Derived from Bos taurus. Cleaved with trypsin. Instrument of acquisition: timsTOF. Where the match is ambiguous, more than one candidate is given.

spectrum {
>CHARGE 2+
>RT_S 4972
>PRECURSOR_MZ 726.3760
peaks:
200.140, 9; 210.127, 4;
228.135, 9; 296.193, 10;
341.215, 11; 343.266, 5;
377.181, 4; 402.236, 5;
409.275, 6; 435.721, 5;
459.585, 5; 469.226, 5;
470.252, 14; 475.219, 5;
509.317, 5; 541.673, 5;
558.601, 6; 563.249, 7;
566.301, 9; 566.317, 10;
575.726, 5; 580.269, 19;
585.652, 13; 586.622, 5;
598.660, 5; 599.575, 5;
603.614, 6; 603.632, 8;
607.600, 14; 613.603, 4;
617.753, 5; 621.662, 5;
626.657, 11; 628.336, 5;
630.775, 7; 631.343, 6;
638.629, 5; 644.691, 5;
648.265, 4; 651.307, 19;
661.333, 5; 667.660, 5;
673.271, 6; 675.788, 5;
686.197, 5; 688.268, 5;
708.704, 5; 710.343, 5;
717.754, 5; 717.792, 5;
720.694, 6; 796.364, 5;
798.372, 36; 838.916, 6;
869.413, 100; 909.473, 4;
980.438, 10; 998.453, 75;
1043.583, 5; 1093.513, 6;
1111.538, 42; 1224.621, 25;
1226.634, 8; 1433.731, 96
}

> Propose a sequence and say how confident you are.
{"QVILEAFAEFER": 0.99}

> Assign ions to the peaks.
200.140 = a2 | 228.135 = b2 | 341.215 = b3 | 563.249 = y4-NH3 | 566.317 = b5-NH3 | 580.269 = y4 | 651.307 = y5 | 798.372 = y6 | 869.413 = y7 | 980.438 = y8-H2O | 998.453 = y8 | 1111.538 = y9 | 1224.621 = y10

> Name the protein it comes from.
Metalloendopeptidase (ASTL, A0AAA9SZV8), residues 117 to 128.

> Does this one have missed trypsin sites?
The peptide contains none.

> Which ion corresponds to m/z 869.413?
The ion y7 accounts for m/z 869.413: the last 7 residues (AFAEFER), charge 1+.